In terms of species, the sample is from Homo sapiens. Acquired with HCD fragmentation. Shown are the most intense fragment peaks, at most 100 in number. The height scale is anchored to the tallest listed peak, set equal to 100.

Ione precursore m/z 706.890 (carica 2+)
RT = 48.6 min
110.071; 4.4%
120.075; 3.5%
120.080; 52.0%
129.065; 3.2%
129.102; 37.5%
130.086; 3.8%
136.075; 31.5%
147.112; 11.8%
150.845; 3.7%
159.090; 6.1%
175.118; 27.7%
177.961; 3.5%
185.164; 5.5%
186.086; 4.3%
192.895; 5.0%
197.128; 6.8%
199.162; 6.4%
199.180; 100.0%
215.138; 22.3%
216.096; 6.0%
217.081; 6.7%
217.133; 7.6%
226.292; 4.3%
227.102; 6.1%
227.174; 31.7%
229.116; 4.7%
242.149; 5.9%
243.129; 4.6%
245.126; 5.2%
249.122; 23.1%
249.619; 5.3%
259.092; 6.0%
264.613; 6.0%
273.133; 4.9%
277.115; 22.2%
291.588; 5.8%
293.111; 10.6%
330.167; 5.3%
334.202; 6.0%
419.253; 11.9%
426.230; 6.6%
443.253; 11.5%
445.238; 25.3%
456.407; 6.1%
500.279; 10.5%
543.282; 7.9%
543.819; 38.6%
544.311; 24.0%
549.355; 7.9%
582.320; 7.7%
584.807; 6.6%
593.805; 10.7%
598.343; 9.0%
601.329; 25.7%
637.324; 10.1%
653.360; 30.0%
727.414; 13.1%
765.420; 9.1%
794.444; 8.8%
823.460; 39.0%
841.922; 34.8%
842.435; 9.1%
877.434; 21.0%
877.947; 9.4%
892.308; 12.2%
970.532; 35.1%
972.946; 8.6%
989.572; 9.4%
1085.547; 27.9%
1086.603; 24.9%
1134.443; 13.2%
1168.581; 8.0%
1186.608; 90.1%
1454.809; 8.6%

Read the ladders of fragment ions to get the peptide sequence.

For precursor m/z 706.890 and charge 2+: neutral mass 1411.765 Da.

The y series is read from the C-terminus and starts from water plus a proton (19.018):
y1 147.112: +128.094 = K
y ion 419.253: +272.141 = an unassigned stretch
y ion 582.320: +163.067 = Y
y ion 653.360: +71.040 = A
y ion 823.460: +170.100 = a gap that may be A + V, or G + L/I (this step gives no order)
y ion 970.532: +147.072 = F
y ion 1085.547: +115.015 = D
y ion 1186.608: +101.061 = T
End of the y ladder to MH+: 226.16 = perhaps L/I + L/I

b ladder, read from the N-terminal end, beginning with a proton (1.007):
b2 227.174: +226.167 = perhaps L/I + L/I
b4 443.253: +216.079 = a gap that may be D + T, or E + S (this step gives no order)

Combined: (226.167 Da)TDF(170.100 Da)AY(272.141 Da)K. These steps give only the mass of each gap.

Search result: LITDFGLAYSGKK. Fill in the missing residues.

LI weighs 226.168, for the gap of 226.167.
GL weighs 170.106, for the gap of 170.100.
SGK weighs 272.148, for the gap of 272.141.
The whole peptide comes to 1411.771 Da, against 1411.765 measured.

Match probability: 99%
Peak annotations:
120.080 → immonium F
129.102 → y1-H2O+
130.086 → y1-NH3+
136.075 → immonium Y
147.112 → y1+
197.128 → internal-IT-H2O
199.180 → a2+
215.138 → internal-IT
217.081 → internal-TD
227.174 → b2+
242.149 → internal-GLA
419.253 → y4+
443.253 → b4+
543.282 → y10++
582.320 → y5+
584.807 → y11-H2O++
593.805 → y11++
653.360 → y6+
823.460 → y8+
970.532 → y9+
1085.547 → y10+
1168.581 → y11-H2O+
1186.608 → y11+